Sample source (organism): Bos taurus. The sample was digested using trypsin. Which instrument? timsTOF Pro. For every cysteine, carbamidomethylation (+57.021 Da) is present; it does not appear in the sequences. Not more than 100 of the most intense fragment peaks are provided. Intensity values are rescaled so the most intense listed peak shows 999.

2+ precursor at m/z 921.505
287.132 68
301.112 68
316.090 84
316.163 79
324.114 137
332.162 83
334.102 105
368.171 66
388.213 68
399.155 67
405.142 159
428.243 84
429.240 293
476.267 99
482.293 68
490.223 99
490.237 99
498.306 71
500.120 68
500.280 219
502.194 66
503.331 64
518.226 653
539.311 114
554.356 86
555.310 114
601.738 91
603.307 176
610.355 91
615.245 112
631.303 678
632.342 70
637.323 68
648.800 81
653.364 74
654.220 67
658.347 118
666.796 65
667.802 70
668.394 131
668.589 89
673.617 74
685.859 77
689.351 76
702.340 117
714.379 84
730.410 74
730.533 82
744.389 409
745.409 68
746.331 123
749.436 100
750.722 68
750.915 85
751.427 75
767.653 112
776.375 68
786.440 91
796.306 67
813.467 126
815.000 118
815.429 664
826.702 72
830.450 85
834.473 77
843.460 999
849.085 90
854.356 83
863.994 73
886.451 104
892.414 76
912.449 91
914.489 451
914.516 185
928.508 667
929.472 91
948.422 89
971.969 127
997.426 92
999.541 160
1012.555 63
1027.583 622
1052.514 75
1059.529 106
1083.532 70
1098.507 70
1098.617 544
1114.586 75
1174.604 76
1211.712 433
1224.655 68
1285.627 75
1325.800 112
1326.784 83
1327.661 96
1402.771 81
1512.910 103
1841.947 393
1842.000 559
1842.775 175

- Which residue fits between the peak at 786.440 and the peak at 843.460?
  Subtraction gives 57.020, which matches the residue mass of glycine (G) (57.021).

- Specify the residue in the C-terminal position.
  R (arginine).

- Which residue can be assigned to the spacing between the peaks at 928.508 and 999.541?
  A residue mass of 71.037, that of alanine (A), matches the observed gap of 71.033.

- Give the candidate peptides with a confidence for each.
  {"M[+15.9949]ADAIILAIAGGQELLAR": 0.99}

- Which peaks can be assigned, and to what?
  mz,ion
843.46,y8
631.30,b6
928.51,b9
815.43,b8
518.23,b5
1027.58,y10
1842.00,prec
1098.62,y11
1211.71,y12
744.39,b7
914.52,y9
999.54,b10
405.14,b4
334.10,b3
786.44,y7
316.09,b3-H2O
751.43,b8-CH4SO

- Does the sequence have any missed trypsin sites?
  It has none.